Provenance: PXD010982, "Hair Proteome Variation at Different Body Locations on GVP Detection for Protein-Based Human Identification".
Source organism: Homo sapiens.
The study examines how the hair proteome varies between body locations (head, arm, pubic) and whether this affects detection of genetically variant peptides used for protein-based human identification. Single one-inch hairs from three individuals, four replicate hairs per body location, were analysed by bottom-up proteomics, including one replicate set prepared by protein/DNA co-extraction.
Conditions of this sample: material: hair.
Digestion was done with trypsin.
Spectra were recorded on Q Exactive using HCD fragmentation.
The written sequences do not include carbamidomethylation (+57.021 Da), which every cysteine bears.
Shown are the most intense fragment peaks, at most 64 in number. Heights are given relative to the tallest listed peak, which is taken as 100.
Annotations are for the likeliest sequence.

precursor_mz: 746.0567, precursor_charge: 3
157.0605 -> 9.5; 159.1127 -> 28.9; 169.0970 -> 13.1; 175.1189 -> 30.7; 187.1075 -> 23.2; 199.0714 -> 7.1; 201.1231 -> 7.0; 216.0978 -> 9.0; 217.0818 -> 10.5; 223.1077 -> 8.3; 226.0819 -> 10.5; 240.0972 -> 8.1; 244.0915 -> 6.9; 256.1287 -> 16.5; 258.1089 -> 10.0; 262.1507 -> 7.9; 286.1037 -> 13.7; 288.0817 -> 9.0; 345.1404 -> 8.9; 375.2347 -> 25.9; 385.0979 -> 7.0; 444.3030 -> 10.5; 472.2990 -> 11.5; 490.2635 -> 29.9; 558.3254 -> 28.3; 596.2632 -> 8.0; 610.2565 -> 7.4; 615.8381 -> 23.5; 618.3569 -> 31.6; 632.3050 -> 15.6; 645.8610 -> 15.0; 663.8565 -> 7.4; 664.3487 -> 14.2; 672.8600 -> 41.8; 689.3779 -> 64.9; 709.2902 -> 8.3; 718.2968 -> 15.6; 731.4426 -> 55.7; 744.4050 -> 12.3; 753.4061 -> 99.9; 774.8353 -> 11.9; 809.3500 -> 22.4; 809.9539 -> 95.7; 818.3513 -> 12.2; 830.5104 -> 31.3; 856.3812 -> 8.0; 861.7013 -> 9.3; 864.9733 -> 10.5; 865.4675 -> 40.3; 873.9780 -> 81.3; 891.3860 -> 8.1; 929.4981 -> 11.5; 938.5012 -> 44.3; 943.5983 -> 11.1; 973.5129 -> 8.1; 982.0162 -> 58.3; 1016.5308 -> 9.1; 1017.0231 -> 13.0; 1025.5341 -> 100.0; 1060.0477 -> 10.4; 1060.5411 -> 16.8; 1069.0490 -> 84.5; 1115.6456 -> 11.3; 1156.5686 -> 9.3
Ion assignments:
175.1189	y1 +R
444.3030	y3 +LR
645.8610	y10^2
689.3779	y11^2 +S
753.4061	y12^2 +Q
809.9539	y13^2 +L
873.9780	y14^2 +Q
938.5012	y15^2 +E
982.0162	y16^2 +S
1025.5341	y17^2 +S
1069.0490	y18^2 +S
187.1075	b2 +VS
744.4050	y12-H2O^2
864.9733	y14-H2O^2
865.4675	y14-NH3^2
929.4981	y15-H2O^2
1016.5308	y17-H2O^2
1017.0231	y17-NH3^2
1060.0477	y18-H2O^2
1060.5411	y18-NH3^2
169.0970	b2-H2O
256.1287	b3-H2O
159.1127	a2
199.0714	int SE-H2O
216.0978	int QS
217.0818	int SE
240.0972	int EQ-H2O
258.1089	int EQ
345.1404	int SEQ
Peptide: VSSSEQLQSYQAEIIELRR - near certain
Mods: none | Elemental formula: C95H158N28O34 | Explained intensity: 63% | Bonds covered: 11 of 18 | Termini: one end was not made by the enzyme | Residues the ladder does not order: Y10-E16, L17-R18